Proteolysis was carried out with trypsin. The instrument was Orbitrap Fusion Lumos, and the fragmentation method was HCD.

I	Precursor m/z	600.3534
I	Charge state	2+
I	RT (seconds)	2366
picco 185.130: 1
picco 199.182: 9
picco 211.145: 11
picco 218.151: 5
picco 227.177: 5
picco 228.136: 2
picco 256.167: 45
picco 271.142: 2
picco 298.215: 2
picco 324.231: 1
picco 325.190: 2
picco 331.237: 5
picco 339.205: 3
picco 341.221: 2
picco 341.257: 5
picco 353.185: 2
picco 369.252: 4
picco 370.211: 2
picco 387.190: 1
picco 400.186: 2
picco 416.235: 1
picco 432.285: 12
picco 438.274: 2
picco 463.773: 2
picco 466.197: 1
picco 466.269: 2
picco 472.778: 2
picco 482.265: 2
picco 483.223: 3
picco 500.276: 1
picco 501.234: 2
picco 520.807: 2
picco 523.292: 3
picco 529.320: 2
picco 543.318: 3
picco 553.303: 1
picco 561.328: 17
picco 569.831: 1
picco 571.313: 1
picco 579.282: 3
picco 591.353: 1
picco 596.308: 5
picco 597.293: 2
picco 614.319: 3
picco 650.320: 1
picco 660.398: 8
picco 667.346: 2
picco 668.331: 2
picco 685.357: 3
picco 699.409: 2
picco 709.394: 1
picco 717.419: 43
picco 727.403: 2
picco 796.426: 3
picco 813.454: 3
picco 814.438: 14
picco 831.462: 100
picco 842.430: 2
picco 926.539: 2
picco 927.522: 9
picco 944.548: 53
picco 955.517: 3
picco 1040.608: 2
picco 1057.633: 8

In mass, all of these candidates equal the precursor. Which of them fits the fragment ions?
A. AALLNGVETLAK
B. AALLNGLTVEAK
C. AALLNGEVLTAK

AALLNGVETLAK (A).

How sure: confident, 99%
Peaks accounted for:
831.462: y(8)+
944.548: y(9)+
256.167: b(3)+
717.419: y(7)+
561.328: y(5)+
814.438: y(8)-NH3+
432.285: y(4)+
199.182: int(LL-CO)
927.522: y(9)-NH3+
660.398: y(6)+
1057.633: y(10)+
227.177: int(LL)
331.237: y(3)+
218.151: y(2)+
341.257: a(4)+
369.252: b(4)+
543.318: y(5)-H2O+
523.292: b(6)-NH3+
813.454: y(8)-H2O+
271.142: int(NGV)
341.221: int(LLN)
463.773: y(9)-H2O++
926.539: y(9)-H2O+
520.807: y(10)-NH3++
472.778: y(9)++
529.320: y(10)++
228.136: int(LN)
400.186: int(NGVE)
466.269: b(5)-NH3+
298.215: int(ALL)
699.409: y(7)-H2O+
1040.608: y(10)-NH3+
185.130: int(AL)
387.190: int(GVET)
591.353: p-H2O++
416.235: y(8)++